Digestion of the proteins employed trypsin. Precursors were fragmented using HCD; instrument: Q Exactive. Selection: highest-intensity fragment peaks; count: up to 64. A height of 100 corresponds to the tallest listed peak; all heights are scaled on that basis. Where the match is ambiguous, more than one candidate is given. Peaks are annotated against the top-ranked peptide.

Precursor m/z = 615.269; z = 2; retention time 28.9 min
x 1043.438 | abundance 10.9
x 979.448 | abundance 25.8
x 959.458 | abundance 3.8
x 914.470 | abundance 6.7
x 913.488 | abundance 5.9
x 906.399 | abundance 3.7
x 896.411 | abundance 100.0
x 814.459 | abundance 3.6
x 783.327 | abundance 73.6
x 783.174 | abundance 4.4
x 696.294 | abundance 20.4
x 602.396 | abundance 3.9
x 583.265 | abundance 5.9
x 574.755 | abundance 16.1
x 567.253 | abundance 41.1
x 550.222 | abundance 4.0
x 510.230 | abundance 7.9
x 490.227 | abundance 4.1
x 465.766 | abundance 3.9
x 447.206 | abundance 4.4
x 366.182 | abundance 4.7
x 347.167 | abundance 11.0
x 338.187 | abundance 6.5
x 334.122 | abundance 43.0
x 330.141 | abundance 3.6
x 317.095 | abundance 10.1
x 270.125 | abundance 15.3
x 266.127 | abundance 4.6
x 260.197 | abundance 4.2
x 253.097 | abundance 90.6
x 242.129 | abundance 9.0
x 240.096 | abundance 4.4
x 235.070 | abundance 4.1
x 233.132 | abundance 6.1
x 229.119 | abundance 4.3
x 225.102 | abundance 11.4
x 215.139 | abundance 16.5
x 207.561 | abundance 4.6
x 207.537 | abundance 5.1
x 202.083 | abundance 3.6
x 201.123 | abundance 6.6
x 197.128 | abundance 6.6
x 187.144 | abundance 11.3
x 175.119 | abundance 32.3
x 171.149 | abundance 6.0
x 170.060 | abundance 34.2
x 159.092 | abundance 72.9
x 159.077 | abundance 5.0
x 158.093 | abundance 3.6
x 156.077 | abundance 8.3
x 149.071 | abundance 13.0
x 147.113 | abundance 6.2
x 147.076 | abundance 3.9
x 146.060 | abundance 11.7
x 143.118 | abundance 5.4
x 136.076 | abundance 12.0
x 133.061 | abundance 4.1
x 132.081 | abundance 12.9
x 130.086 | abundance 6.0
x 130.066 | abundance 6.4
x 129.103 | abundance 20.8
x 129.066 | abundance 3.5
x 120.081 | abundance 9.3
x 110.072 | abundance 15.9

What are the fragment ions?
175.119,y1 +R
347.167,y3 +GD
510.230,y4 +Y
567.253,y5 +G
696.294,y6 +E
783.327,y7 +S
896.411,y8 +I
1043.438,y9 +M(ox)
334.122,b2 +WM(ox)
447.206,b3 +I
158.093,y1-NH3
330.141,y3-NH3
550.222,y5-NH3
979.448,y9-CH4SO
270.125,b2-CH4SO
583.265,p-CH4SO^2+
201.123,int. IS
136.076,imm. Y
159.092,imm. W

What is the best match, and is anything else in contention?
  WM(ox)ISEGYGDR, 99%

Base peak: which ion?
m/z 896.411 is assigned as y8, that is, the last 8 residues (ISEGYGDR), charge 1+.